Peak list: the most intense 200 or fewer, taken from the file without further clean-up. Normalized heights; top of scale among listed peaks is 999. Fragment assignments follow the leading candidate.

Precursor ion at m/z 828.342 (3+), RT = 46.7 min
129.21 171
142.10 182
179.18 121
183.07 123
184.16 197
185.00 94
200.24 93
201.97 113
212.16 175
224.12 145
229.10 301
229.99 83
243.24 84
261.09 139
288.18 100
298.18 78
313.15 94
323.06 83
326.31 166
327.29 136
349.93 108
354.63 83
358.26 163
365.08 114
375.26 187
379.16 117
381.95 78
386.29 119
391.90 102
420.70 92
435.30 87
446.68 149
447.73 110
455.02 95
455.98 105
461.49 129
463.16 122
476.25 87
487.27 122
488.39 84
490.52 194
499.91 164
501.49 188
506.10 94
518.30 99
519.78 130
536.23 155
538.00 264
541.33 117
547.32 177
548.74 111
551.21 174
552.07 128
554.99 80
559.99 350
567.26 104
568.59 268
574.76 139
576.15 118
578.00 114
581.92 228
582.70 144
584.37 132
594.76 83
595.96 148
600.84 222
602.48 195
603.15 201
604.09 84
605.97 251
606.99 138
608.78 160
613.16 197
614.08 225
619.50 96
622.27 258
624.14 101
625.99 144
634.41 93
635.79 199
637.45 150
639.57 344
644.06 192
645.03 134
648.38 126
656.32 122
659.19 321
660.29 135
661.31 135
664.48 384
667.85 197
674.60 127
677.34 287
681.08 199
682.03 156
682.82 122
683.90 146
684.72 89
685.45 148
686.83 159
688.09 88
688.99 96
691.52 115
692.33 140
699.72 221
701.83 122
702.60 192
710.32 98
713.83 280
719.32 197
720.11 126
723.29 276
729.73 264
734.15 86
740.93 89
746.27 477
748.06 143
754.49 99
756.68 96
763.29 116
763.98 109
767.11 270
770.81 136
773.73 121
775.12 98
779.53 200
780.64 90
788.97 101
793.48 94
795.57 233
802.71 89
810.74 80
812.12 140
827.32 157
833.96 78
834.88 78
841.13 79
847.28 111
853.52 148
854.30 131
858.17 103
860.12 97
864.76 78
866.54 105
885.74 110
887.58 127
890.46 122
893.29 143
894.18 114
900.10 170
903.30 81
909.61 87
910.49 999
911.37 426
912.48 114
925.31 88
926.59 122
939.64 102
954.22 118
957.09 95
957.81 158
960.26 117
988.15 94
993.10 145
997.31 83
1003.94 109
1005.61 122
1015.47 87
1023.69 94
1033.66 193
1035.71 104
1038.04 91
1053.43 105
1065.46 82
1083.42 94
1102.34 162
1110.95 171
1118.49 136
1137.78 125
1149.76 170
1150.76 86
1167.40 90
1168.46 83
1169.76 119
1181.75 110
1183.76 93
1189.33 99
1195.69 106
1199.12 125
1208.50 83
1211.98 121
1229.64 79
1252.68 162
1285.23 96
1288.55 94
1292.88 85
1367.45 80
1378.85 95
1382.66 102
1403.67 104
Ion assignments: 229.10 b2; 261.09 y2; 375.26 y3; 664.48 b6; 683.90 y12^2; 853.52 y7; 910.49 y8 or y16^2; 954.22 y17^2; 1252.68 y11
Putative peptide: NNNSM[Oxidation]SSHNDNDNIGNSNYNNK (almost certain, 99%)
Elemental formula: C94H143N35O43S
Calculated monoisotopic mass: 2481.9800 Da
Matched intensity: 9%
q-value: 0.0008
Precursor neutral mass: 2482.004 Da
Order not fixed by the main ion series: N3-M5, S7-D10, D12-G15, N16-Y19, N21-K22

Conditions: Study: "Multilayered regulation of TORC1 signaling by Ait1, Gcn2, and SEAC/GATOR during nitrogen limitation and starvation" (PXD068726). Sample species: Saccharomyces cerevisiae. Proteolytic enzyme: trypsin. Analysis was carried out on Orbitrap Fusion Lumos. Fragments were measured at unit resolution, so match them within 0.5 m/z.